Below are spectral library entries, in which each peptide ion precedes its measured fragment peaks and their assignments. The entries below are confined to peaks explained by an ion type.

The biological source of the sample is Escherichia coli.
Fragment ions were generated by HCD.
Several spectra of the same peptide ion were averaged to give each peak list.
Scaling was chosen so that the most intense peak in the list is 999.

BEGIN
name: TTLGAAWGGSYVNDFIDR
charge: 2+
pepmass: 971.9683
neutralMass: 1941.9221
│ Product m/z │ abundance │ label │
│ 1242.582 │ 999 │ y11 │
│ 175.120 │ 819 │ y1 │
│ 1428.646 │ 576 │ y12 │
│ 962.953 │ 569 │ precursor-H2O^2+ │
│ 136.076 │ 375 │ imm(Y) │
│ 1499.690 │ 359 │ y13 │
│ 1185.548 │ 230 │ y10 │
│ 1041.499 │ 217 │ y8 │
│ 120.081 │ 215 │ imm(F) │
│ 159.092 │ 214 │ imm(W) │
│ 550.297 │ 197 │ y4 │
│ 878.436 │ 184 │ y7 │
│ 1128.514 │ 158 │ y9 │
│ 185.092 │ 147 │ b2-H2O │
END
Probability: 99%

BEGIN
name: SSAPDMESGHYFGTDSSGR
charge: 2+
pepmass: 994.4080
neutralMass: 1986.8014
│ Product m/z │ abundance │ label │
│ 406.204 │ 999 │ y4 │
│ 826.368 │ 923 │ y8 │
│ 989.433 │ 837 │ y9 │
│ 679.300 │ 720 │ y7 │
│ 1270.545 │ 709 │ y12 │
│ 213.087 │ 462 │ int(PD) │
│ 1183.510 │ 459 │ y11 │
│ 228.098 │ 448 │ b3-H2O │
│ 871.855 │ 433 │ y16^2+ │
│ 1126.491 │ 378 │ y10 │
│ 473.170 │ 324 │ int(PDME) │
│ 157.061 │ 278 │ b2-H2O │
│ 1399.584 │ 270 │ y13 │
│ 999.382 │ 266 │ b10 │
│ 1742.700 │ 261 │ y16 │
│ 175.119 │ 234 │ y1 │
│ 1162.444 │ 183 │ b11 │
│ 344.127 │ 175 │ int(PDM) │
│ 971.390 │ 144 │ a10 │
│ 521.231 │ 130 │ y5 │
│ 1309.512 │ 127 │ b12 │
│ 284.124 │ 126 │ int(APD) │
│ 1530.622 │ 119 │ y14 │
│ 622.280 │ 115 │ y6 │
│ 232.140 │ 91 │ y2 │
│ 246.108 │ 87 │ b3 │
│ 319.172 │ 81 │ y3 │
│ 175.071 │ 80 │ b2 │
│ 560.202 │ 71 │ int(PDMES) │
│ 458.188 │ 62 │ b5 │
END
Probability: 99%